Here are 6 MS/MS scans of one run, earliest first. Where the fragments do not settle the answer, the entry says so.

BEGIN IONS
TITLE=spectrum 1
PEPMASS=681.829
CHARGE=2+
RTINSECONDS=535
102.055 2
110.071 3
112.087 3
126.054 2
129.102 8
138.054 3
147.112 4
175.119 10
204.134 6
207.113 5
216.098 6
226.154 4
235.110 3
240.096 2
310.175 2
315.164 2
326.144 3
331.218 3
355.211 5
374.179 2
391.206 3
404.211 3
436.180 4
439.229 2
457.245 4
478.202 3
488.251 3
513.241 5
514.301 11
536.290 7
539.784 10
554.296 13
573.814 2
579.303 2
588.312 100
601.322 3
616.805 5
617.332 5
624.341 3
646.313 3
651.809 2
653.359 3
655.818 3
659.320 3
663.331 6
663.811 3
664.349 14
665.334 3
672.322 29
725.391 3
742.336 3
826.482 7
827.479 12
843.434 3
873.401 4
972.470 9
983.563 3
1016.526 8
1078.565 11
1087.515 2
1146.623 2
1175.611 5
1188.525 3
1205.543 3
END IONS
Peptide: AYRVMGHQC(pam)AR
How sure: 0.35
Fragment assignments:
immonium H	110.071
immonium R-NH3	112.087
y1	175.119
a2	207.113
b2	235.110
b3-NH3	374.179
b3	391.206
y10++	646.313
y6	742.336
b10	1188.525

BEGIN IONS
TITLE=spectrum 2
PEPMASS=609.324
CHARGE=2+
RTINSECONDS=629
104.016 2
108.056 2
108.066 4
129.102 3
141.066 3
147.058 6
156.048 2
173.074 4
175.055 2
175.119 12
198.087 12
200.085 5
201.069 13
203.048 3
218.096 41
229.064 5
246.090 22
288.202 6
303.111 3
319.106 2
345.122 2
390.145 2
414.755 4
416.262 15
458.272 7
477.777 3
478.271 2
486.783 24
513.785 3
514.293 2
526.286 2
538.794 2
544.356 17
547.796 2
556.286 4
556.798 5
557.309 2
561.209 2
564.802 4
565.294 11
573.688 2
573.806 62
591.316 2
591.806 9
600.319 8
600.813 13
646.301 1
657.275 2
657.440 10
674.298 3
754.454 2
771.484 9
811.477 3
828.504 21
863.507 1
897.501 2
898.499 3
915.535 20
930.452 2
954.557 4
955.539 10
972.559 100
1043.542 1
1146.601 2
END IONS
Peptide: AC(pam)GSGNLKQLR
How sure: 0.90
Fragment assignments:
y1	175.119
a2	218.096
b2	246.090
y2	288.202
b3	303.111
internal-C(pam)GS	319.106
b4	390.145
y7++	414.755
y3	416.262
y8++	458.272
y9-H2O++	477.777
y9-NH3++	478.271
y9++	486.783
y4	544.356
b6	561.209
y10-H2O++	564.802
y10-NH3++	565.294
y10++	573.806
p-H2O++	600.319
p-NH3++	600.813
a7	646.301
y5	657.440
b7	674.298
y6-NH3	754.454
y6	771.484
y7-NH3	811.477
y7	828.504
y8	915.535
b9	930.452
y9-NH3	955.539
y9	972.559
y10	1146.601

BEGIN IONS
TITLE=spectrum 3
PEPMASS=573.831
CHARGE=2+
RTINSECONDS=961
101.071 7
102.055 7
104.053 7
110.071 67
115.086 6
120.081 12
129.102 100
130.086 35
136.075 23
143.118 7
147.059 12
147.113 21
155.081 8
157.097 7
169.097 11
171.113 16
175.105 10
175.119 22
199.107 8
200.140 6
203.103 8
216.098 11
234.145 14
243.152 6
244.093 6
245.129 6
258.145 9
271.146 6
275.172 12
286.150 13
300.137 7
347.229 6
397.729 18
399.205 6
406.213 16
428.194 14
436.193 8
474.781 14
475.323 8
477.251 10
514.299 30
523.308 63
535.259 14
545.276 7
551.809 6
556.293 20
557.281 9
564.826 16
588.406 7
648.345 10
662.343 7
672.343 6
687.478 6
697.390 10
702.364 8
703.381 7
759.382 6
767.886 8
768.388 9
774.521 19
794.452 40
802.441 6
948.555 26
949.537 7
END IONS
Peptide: TPC(pam)SVIKLSK
How sure: 0.75
Fragment assignments:
y1-H2O	129.102
y1-NH3	130.086
y1	147.113
a2	171.113
b2	199.107
y2	234.145
y3	347.229
y8++	474.781
y4	475.323
y9-H2O++	514.299
y9++	523.308
p-H2O++	564.826
y5	588.406
b6	672.343
y6	687.478
y8	948.555

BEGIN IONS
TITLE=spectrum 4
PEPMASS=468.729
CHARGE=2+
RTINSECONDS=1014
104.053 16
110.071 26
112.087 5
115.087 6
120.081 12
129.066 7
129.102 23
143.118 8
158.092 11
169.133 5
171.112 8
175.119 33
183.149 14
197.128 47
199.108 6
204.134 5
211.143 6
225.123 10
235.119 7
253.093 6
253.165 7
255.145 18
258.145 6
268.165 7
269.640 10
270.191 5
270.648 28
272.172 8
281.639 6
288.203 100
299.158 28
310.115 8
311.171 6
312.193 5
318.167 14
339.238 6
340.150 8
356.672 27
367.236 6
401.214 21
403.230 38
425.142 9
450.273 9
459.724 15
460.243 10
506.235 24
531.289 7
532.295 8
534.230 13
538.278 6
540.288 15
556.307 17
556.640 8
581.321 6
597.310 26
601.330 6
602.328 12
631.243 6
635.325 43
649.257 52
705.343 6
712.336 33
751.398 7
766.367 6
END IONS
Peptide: Q(-nh3)IDGHDIR
How sure: 0.70
Fragment assignments:
immonium H	110.071
immonium R-NH3	112.087
y1-NH3	158.092
y1	175.119
a2	197.128
b2	225.123
internal-HD	253.093
y2-H2O	270.191
y4++	270.648
y2	288.203
y5++	299.158
internal-DGH	310.115
b3	340.150
y6++	356.672
y3	403.230
internal-DGHD	425.142
p-H2O++	459.724
a5	506.235
b5	534.230
y4	540.288
y5	597.310
b6-H2O	631.243
b6	649.257
y6	712.336

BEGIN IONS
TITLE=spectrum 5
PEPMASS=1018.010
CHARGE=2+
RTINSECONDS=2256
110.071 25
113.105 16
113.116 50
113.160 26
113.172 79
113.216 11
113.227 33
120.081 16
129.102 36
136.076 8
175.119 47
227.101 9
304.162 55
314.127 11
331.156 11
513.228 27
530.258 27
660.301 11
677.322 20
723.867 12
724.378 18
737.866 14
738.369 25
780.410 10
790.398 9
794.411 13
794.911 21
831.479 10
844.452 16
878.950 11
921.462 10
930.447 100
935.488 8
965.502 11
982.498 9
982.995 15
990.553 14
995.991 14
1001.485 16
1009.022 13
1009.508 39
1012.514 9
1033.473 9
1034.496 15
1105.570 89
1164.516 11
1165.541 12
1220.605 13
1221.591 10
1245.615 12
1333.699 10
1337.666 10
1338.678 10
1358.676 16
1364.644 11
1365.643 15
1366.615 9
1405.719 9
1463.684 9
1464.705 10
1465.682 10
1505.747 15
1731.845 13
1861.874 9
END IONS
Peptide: C(pam)RTQAALDALMIFPEER
How sure: 0.75
Fragment assignments:
immonium F	120.081
y1	175.119
internal-PE	227.101
y2	304.162
b2-NH3	314.127
b2	331.156
y4-NH3	513.228
y4	530.258
y5-NH3	660.301
y5	677.322
y13++	738.369
y6	790.398
y7	921.462
b8	930.447
b9	1001.485
p-H2O++	1009.022
p-NH3++	1009.508
y9	1105.570
y10	1220.605
b11	1245.615
y11	1333.699
b12	1358.676
b13	1505.747
b15	1731.845

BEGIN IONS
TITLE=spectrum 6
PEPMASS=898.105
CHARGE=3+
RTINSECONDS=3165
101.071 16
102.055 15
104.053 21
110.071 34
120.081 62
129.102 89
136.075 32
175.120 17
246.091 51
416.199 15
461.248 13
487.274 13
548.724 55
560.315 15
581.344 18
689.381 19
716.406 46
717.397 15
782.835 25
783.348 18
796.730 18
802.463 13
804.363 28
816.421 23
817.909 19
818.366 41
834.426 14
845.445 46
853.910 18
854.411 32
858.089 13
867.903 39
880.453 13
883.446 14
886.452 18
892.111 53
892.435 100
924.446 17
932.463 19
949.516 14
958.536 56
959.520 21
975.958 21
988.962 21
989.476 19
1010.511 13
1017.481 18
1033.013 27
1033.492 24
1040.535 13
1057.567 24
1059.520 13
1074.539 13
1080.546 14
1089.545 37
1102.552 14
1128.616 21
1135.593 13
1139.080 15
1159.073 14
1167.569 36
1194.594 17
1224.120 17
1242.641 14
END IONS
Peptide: MNIGVLNSGGDSPGLNAVIEGVVGAASR, carrying a calcium ion in place of two protons (+37.947 Da) at an undetermined site
How sure: 0.90
Fragment assignments:
immonium E	102.055
immonium M	104.053
y1	175.120
b2	246.091
b4	416.199
y5	461.248
y6	560.315
y8	716.406
y9	845.445
b9	886.452
p-H2O+++	892.111
p-NH3+++	892.435
y20++	932.463
y10	958.536
y21++	975.958
y23++	1089.545
y12	1128.616
y24++	1139.080
y25-NH3++	1159.073
y25++	1167.569
y26++	1224.120

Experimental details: The biological source of the sample is Akkermansia muciniphila ATCC BAA-835. Recorded for this sample: strain: MucT (ATCC BAA-835); material: cells; medium: basal medium; treatment: vehicle control; time: 21 h. Digestion: trypsin. Setup: Orbitrap Exploris 480, HCD.